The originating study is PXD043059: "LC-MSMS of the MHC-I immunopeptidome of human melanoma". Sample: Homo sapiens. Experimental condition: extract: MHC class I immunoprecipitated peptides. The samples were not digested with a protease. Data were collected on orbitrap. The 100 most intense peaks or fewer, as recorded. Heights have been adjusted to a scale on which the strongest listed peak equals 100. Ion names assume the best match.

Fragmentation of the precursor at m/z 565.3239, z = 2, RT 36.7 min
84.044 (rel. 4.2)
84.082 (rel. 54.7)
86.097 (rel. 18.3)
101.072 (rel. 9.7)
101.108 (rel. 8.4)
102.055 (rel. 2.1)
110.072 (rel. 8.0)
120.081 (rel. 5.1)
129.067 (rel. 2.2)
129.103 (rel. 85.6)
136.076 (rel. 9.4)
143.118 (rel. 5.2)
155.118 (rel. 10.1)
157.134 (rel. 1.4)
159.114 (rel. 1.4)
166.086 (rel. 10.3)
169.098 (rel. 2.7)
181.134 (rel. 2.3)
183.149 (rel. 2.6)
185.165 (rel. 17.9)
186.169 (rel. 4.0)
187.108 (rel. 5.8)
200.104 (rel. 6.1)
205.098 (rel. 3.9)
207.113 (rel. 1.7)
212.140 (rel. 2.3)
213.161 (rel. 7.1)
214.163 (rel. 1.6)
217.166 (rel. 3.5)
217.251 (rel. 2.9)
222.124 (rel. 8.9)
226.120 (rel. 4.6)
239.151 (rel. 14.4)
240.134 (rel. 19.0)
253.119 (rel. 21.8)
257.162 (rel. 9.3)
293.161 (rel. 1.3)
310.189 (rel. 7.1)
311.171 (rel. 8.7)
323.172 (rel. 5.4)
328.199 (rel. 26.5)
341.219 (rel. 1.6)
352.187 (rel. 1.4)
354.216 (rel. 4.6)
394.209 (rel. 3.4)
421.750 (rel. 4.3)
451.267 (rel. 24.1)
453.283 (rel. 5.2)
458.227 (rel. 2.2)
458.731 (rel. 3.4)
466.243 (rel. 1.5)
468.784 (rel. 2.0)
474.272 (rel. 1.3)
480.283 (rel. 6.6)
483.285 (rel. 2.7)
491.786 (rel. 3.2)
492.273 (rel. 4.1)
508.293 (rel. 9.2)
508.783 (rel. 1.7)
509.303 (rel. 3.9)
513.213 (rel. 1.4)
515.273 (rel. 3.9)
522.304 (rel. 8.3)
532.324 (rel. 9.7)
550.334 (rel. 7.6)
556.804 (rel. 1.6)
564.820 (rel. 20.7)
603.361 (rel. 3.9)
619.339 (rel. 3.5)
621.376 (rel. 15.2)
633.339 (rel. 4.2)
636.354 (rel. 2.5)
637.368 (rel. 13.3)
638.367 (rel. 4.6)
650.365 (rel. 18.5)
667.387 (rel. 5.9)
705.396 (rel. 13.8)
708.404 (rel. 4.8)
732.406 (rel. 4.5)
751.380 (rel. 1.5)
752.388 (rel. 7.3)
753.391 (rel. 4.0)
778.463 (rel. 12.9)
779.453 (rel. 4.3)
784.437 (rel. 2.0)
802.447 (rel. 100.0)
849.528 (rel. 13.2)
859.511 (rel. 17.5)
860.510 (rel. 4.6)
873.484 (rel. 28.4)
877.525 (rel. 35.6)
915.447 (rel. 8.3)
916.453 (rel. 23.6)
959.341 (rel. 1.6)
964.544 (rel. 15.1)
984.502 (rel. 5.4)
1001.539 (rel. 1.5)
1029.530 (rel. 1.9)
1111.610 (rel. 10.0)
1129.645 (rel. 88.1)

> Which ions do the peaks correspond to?
166.086 (y1); 253.119 (y2); 352.187 (y3); 480.283 (y4); 705.396 (y6); 802.447 (y7); 873.484 (y8); 1001.539 (y9); 257.162 (b2); 328.199 (b3); 522.304 (b5); 650.365 (b6); 778.463 (b7); 877.525 (b8); 784.437 (y7-H2O); 492.273 (y9-H2O++); 239.151 (b2-H2O); 240.134 (b2-NH3); 310.189 (b3-H2O); 311.171 (b3-NH3); 633.339 (b6-NH3); 859.511 (b8-H2O); 474.272 (b9-NH3++); 101.108 (a1); 849.528 (a8); 556.804 (precursor-NH3++); 1129.645 (precursor); 159.114 (int(VS-CO)); 169.098 (int(AP)); 187.108 (int(VS)); 200.104 (int(QA)); 226.120 (int(PQ)); 323.172 (int(PPQ)); 354.216 (int(PQK)); 394.209 (int(QAPP)); 451.267 (int(PPQK)); 453.283 (int(PQKV)); 550.334 (int(PPQKV)); 637.368 (int(PPQKVS)); 84.044 (immonium Q-NH3); 84.082 (immonium K-NH3); 101.072 (immonium Q); 120.081 (immonium F); 638.367 (int(PPQKVS) M+1); 860.510 (b8-H2O M+1)

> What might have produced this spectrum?
KQAPPQKVSF (99%)

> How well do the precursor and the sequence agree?
Error in ppm: +3.6 (calculated m/z 565.3218).

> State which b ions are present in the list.
b2, b3, b5, b6, b7 and b8.